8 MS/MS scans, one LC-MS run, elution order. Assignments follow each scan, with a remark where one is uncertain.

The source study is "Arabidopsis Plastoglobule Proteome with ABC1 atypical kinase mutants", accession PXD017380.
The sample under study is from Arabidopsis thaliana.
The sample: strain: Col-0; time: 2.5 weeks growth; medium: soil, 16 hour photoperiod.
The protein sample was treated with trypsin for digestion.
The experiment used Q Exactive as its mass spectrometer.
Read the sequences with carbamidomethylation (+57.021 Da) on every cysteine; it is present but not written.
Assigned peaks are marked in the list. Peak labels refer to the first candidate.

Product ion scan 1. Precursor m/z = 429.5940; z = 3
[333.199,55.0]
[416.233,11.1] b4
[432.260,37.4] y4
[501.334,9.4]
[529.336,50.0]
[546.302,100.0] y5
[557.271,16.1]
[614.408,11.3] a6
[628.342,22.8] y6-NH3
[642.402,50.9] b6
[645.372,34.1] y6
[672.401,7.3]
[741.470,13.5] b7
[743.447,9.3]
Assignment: GKVMLIVNVASR
Posterior probability: 0.90
Modified residues: none | Calculated mass: 1285.7540 Da | Precursor error: +4.8 ppm | Bonds covered: 4 of 11

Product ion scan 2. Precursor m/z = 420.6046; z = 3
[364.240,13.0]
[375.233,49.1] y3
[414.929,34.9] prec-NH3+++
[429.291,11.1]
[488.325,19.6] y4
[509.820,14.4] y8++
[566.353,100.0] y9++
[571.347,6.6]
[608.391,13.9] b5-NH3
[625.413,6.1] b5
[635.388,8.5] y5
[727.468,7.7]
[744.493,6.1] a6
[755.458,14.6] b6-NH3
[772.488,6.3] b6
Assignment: KLRLNFITVR
Posterior probability: 0.99
Modified residues: none | Calculated mass: 1258.7874 Da | Precursor error: +3.6 ppm | Bonds covered: 5 of 9

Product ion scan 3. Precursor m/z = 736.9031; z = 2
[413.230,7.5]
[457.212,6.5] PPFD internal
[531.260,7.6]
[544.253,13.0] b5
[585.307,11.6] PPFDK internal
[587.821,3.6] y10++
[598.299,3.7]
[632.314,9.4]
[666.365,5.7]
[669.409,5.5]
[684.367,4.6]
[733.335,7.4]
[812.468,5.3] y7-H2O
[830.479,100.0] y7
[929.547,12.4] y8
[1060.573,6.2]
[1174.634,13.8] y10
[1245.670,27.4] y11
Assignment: NIANMVPPFDKVK
Posterior probability: 0.90
Modified residues: none | Calculated mass: 1471.7857 Da | Precursor error: +4.0 ppm | Bonds covered: 4 of 12

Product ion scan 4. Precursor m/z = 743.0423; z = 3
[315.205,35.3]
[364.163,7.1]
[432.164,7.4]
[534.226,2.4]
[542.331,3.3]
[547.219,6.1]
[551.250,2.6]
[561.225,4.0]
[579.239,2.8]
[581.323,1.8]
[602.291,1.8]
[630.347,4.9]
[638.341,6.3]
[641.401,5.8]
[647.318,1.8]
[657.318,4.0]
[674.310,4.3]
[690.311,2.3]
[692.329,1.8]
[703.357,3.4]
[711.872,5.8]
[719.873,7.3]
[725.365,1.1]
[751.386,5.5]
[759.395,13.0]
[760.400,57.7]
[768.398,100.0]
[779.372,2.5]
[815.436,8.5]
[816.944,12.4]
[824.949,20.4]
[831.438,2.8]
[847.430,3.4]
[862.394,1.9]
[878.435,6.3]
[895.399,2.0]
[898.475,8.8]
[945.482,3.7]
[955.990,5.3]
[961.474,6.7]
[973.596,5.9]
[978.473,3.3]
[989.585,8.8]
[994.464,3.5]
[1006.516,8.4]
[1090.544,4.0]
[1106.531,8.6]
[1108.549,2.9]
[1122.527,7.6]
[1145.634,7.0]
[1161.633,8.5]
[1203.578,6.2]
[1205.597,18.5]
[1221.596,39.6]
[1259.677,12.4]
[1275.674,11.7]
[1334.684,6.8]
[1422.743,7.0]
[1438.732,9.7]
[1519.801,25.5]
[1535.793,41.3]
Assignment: none found

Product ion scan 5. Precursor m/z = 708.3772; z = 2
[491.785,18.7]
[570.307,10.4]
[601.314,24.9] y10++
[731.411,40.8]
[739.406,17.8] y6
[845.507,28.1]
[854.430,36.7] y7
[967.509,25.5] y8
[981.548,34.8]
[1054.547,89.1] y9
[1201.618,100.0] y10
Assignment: TLFSLDSFEKTK
Posterior probability: 0.90
Modified residues: none | Calculated mass: 1414.7344 Da | Precursor error: +3.8 ppm | Bonds covered: 5 of 11

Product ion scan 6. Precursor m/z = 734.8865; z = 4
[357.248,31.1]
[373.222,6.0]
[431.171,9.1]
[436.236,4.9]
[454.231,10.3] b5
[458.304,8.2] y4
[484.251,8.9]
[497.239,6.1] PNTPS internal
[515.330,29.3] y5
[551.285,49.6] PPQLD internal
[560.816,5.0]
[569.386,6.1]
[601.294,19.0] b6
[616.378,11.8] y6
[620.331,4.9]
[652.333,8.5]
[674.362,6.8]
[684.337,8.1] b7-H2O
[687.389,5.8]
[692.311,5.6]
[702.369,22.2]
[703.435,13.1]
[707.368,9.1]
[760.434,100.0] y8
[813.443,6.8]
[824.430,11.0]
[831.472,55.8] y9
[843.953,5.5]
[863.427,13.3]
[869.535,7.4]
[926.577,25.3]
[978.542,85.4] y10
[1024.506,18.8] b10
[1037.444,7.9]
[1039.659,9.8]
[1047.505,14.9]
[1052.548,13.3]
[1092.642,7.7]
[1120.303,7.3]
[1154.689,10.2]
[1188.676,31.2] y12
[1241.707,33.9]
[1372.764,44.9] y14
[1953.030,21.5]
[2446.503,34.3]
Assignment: EAPVGFTPPQLDPNTPSPIFAGSTGGLLR
Posterior probability: 0.90
Modified residues: none | Calculated mass: 2935.5080 Da | Precursor error: +3.0 ppm | Bonds covered: 11 of 28

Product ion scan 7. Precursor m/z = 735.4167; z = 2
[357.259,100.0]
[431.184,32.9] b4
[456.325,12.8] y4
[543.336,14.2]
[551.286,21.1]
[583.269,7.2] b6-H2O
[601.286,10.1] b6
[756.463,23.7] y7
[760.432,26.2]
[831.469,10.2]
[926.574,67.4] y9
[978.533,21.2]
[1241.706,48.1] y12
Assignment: DLSDLGINVSVPKL
Posterior probability: 0.90
Modified residues: none | Calculated mass: 1468.8137 Da | Precursor error: +3.5 ppm | Bonds covered: 6 of 13

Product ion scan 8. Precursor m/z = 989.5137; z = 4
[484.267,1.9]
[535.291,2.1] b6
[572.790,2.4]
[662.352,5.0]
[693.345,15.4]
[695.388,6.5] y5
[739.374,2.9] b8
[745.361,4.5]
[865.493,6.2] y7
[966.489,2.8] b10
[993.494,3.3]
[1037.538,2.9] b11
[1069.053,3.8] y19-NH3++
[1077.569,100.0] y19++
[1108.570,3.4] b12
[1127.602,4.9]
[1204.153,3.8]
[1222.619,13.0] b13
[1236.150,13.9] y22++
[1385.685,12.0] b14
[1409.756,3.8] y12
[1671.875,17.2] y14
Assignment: GPSPPVGFQVAANYVAM[+15.9949]VPSGQIFDSSLEKGLPYLFR
Posterior probability: 0.90
Modified residues: oxidation on M17 | Calculated mass: 3954.0026 Da | Precursor error: +5.8 ppm | Bonds covered: 13 of 36